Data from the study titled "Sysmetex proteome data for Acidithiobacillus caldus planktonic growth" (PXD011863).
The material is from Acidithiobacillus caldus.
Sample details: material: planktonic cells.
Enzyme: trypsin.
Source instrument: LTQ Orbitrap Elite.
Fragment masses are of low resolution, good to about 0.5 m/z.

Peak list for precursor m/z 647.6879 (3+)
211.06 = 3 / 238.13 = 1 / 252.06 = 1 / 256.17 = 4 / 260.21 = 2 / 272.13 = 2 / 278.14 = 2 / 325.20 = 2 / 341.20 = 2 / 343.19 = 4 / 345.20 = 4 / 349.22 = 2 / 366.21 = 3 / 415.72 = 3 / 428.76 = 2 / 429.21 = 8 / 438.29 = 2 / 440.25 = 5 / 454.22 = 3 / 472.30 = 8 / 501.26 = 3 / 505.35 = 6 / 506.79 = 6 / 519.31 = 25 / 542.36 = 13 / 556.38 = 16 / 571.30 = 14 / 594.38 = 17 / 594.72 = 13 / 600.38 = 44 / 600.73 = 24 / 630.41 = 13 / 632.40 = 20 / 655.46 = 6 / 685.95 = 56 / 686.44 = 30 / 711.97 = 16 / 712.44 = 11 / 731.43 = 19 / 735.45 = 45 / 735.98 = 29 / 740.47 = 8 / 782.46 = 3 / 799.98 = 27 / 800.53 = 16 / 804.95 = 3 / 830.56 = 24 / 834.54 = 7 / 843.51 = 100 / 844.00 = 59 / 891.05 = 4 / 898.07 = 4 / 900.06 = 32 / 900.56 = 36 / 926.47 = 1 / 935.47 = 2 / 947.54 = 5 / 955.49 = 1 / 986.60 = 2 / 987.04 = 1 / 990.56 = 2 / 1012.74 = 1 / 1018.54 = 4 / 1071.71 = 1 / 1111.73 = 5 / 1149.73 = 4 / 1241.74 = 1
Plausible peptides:
#1 AALSEVPMRGVVVIGEGEK [confident]
Modified residues: none
Error: +0.9 ppm
Matched intensity: 63%
Bonds covered: 15 of 18
Organism: Acidithiobacillus caldus
Peaks accounted for: 843.51 y16++, 685.95 y13++, 735.45 y14++, 600.38 y17+++, 900.06 y17++, 799.98 y15++, 519.31 y5, 830.56 y8, 632.40 y6, 731.43 y7, 711.97 b14++, 556.38 b11++, 571.30 b6, 594.72 y17-H2O+++ or y17-NH3+++, 472.30 b5, 740.47 b15++, 834.54 y16-H2O++, 655.46 b13++, 506.79 b10++, 1111.73 b11, 891.05 y17-H2O++, 256.17 b3, 343.19 b4, 898.07 b18++, 501.26 y5-H2O, 804.95 b16++, 366.21 y7++, 415.72 y8++, 454.22 b5-H2O, 260.21 y5++, 935.47 y18++, 325.20 b4-H2O, 986.60 y10, 955.49 b9